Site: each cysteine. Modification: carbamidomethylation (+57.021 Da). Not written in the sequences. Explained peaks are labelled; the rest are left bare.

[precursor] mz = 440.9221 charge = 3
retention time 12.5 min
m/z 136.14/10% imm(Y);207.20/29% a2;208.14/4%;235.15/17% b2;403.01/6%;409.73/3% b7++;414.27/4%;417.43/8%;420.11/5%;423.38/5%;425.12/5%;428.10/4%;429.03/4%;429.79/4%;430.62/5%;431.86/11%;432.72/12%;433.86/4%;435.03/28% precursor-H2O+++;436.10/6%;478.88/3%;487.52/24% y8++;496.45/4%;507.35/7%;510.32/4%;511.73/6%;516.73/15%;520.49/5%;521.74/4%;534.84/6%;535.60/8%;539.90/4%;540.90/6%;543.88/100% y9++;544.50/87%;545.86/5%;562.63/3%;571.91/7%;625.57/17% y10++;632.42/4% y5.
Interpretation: AYINKVEDLKK (confidence 99%)
Modifications: none | Formula: C60H101N15O18 | Calculated monoisotopic mass: 1319.7449 Da | Error: -0.3 ppm | Share of listed intensity explained: 47% | Bonds covered: 5 of 10 | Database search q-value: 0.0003 | Protein: Acyl-CoA-binding protein (DBI, A0A5F5PJZ0) | Precursor neutral mass: 1319.744 Da | Residues whose order the peaks leave open: N4-V6, D8-K11

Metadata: Organism(s): Equus caballus. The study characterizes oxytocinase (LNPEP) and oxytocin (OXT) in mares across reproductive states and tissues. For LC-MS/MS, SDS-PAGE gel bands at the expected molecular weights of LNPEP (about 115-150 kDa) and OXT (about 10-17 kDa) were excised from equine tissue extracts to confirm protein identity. Proteins were cut into peptides with trypsin. Note that the instrument was Orbitrap Fusion. MS2 resolution: low (0.5 m/z tolerance).